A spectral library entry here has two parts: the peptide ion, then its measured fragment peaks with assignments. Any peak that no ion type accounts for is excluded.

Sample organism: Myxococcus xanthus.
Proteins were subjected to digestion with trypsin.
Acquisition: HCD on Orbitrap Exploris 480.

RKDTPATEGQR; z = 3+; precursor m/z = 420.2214
mass: 590.291 | i: 100 | annotation: y5
mass: 360.200 | i: 62 | annotation: y3
mass: 414.219 | i: 55 | annotation: prec-H2O^3+
mass: 489.242 | i: 54 | annotation: y4
mass: 661.329 | i: 39 | annotation: y6
mass: 335.188 | i: 36 | annotation: b6^2+
mass: 501.279 | i: 28 | annotation: b4
mass: 370.688 | i: 20 | annotation: y7-H2O^2+
mass: 400.231 | i: 20 | annotation: b3
mass: 290.664 | i: 19 | annotation: b5-H2O^2+
mass: 379.694 | i: 19 | annotation: y7^2+
mass: 669.368 | i: 16 | annotation: b6
mass: 299.669 | i: 15 | annotation: b5^2+
mass: 326.185 | i: 13 | annotation: b6-H2O^2+
mass: 643.315 | i: 12 | annotation: y6-H2O
mass: 483.269 | i: 11 | annotation: b4-H2O
mass: 376.707 | i: 11 | annotation: b7-H2O^2+
mass: 758.383 | i: 10 | annotation: y7
mass: 473.283 | i: 7 | annotation: a4
mass: 471.227 | i: 7 | annotation: y4-H2O
mass: 295.648 | i: 7 | annotation: y5^2+
mass: 441.225 | i: 6 | annotation: b8-H2O^2+
mass: 251.145 | i: 6 | annotation: b4^2+
mass: 641.376 | i: 5 | annotation: a6
mass: 385.713 | i: 5 | annotation: b7^2+
mass: 343.174 | i: 5 | annotation: y3-NH3
mass: 740.373 | i: 4 | annotation: y7-H2O
mass: 303.178 | i: 3 | annotation: y2
mass: 450.233 | i: 3 | annotation: b8^2+
mass: 770.419 | i: 2 | annotation: b7
Confidence in the match: secure